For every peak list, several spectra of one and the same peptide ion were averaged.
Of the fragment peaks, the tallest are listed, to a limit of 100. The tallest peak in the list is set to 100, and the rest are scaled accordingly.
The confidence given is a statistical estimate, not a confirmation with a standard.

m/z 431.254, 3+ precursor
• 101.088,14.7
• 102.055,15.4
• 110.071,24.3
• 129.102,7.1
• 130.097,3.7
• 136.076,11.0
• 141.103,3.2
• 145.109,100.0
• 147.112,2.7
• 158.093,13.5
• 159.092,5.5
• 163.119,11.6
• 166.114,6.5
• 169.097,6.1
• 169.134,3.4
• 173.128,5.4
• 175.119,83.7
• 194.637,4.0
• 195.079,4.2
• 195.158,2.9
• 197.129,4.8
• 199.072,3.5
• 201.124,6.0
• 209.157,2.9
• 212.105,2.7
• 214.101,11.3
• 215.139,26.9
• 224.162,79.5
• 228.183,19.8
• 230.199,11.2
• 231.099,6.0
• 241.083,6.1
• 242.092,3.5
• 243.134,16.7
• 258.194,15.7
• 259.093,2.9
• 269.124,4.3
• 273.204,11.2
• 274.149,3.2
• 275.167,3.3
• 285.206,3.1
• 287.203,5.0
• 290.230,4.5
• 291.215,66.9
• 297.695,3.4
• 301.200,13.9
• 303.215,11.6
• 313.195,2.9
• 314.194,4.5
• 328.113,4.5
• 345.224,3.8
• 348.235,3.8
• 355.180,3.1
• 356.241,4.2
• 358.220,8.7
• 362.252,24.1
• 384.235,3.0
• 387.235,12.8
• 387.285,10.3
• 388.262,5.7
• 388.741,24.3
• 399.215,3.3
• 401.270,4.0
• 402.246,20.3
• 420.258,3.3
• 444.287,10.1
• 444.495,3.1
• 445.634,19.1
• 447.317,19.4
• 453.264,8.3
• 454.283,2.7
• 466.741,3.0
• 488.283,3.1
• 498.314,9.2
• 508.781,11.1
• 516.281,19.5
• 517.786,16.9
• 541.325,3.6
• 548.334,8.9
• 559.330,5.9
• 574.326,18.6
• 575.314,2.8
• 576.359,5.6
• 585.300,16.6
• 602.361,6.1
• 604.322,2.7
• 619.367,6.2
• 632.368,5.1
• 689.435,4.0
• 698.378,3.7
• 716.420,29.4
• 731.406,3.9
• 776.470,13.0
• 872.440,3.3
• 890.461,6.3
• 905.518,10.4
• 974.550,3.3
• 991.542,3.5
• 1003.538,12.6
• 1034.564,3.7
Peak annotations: 175.119 y1, 447.317 y2, 224.162 y2²⁺, 576.359 y3, 689.435 y4, 345.224 y4²⁺, 776.470 y5, 388.741 y5²⁺, 905.518 y6, 453.264 y6²⁺, 1034.564 y7, 517.786 y7²⁺, 258.194 b1, 387.235 b2, 516.281 b3, 559.330 b7²⁺, 158.093 y1-NH3, 508.781 y7-H2O²⁺, 585.300 b4-H2O, 698.378 b5-H2O, 230.199 a1, 488.283 a3, 602.361 internal SLEK[iTRAQ4plex], 102.055 imm E, 145.109 tag ion
Likeliest peptide: [iTRAQ4plex]-LEESLEK[iTRAQ4plex]R
Probability: 0.99
From protein: DEAD-box ATP-dependent RNA helicase 3, chloroplastic (RH3, Q8L7S8) | Species: Arabidopsis thaliana | Stretches of unproven order: none

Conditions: Source organism: Arabidopsis thaliana. Precursors were fragmented using HCD.